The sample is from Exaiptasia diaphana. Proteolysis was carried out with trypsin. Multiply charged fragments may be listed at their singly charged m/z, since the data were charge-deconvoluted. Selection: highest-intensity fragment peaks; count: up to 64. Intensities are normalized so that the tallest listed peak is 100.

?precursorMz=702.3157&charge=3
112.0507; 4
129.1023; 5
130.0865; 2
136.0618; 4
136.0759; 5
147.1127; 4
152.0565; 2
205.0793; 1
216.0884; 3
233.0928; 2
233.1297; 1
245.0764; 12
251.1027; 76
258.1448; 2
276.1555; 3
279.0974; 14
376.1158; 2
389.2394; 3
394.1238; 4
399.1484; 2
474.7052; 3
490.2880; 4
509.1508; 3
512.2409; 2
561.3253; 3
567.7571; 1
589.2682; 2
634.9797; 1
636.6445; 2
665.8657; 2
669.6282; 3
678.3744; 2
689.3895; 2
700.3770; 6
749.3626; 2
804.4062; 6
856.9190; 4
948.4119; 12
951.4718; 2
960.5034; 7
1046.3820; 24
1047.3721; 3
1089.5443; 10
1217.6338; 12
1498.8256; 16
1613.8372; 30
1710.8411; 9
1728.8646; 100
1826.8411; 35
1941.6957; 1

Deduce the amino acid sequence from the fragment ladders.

For precursor m/z 702.3157 and charge 3+: neutral mass 2103.925 Da.

y series, C-terminal end first, starting from the mass of water plus a proton (19.018):
y1 147.1127: +128.0949 = K
y2 276.1555: +129.0428 = E
y3 389.2394: +113.0839 = L/I
y4 490.2880: +101.0486 = T
y5 561.3253: +71.0373 = A
y6 689.3895: +128.0642 = Q
y7 804.4062: +115.0167 = D
y? 960.5034: +156.0972 = a gap that may be R, or G + V (this step gives no order)
y? 1089.5443: +129.0409 = E
y? 1217.6338: +128.0895 = K
y? 1826.8411: +609.2073 = an unresolved gap
Step from the final y ion to the whole peptide (MH+): 278.09 = a gap that may be D + Y, or F + M, or M + M(+15.99) (this step gives no order)

b fragments, read from the N-terminus, starting with one proton (1.007):
b2 279.0974: +278.0901 = a gap that may be D + Y, or F + M, or M + M(+15.99) (this step gives no order)
b3 394.1238: +115.0264 = D
b4 509.1508: +115.0270 = D

b 509.1508 plus y 1217.6338 differs from the neutral mass plus two protons by 379.16 = an unresolved gap

That gives [gap 278.0901]DD[gap 379.16]KE[gap 156.0972]DQATLEK; these steps do not settle the rest. Each L may be isoleucine.

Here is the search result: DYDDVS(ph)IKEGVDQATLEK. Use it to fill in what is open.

The gap of 278.0901 is DY, calculated 278.090.
The gap of 379.16 is VS(ph)I, calculated 379.151.
The gap of 156.0972 is GV, calculated 156.090.
Total: 2103.925 Da calculated, 2103.925 Da from the precursor.

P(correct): 0.99
Peaks accounted for:
mz,ion
129.1023,y1-H2O
130.0865,y1-NH3
136.0759,immonium Y
147.1127,y1
251.1027,a2
258.1448,y2-H2O
276.1555,y2
279.0974,b2
376.1158,b3-H2O
389.2394,y3
394.1238,b3
490.2880,y4
509.1508,b4
561.3253,y5
665.8657,y12++
689.3895,y6
700.3770,y13-H3PO4++
749.3626,y13++
804.4062,y7
960.5034,y9
1089.5443,y10
1217.6338,y11
1498.8256,y14-H3PO4
1613.8372,y15-H3PO4
1728.8646,y16-H3PO4
1826.8411,y16